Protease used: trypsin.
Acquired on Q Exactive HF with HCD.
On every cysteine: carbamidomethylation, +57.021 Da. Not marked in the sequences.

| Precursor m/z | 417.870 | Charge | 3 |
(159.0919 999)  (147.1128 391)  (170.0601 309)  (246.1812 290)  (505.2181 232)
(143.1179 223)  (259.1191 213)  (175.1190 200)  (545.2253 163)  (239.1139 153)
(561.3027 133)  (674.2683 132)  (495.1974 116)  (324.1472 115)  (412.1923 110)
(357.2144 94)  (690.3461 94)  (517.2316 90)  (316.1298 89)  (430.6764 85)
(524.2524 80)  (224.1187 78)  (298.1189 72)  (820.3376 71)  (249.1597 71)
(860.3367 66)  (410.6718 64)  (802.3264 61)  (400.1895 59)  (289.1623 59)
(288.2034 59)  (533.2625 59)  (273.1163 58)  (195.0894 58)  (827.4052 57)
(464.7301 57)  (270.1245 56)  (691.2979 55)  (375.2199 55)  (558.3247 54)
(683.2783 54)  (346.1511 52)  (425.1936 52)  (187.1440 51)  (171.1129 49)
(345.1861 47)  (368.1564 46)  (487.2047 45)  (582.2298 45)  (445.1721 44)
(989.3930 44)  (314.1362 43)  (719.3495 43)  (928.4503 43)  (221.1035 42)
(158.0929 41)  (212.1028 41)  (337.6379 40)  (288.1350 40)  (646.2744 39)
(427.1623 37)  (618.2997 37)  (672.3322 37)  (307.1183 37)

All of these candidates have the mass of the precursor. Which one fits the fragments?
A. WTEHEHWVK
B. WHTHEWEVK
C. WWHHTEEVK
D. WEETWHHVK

The answer is B, WHTHEWEVK. Per candidate, the matched b and y ions number 7 for A, 13 for B, 5 for C and 5 for D.

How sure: 0.99
Peak assignments:
y1: 147.1128
y2: 246.1812
y3: 375.2199
y4: 561.3027
y5: 690.3461
y6: 827.4052
y7: 928.4503
y7++: 464.7301
y8++: 533.2625
b2: 324.1472
b3: 425.1936
b5: 691.2979
b5++: 346.1511
y3-H2O: 357.2144
y5-H2O: 672.3322
y8-H2O++: 524.2524
precursor-NH3+++: 412.1923
internal HT-H2O: 221.1035
internal HT: 239.1139
internal EW-CO: 288.1350
internal EW-H2O: 298.1189
internal EW: 316.1298
internal THE: 368.1564
internal EWE-H2O: 427.1623
internal EWE: 445.1721
internal HTHE: 505.2181
internal HEWE: 582.2298
immonium W: 159.0919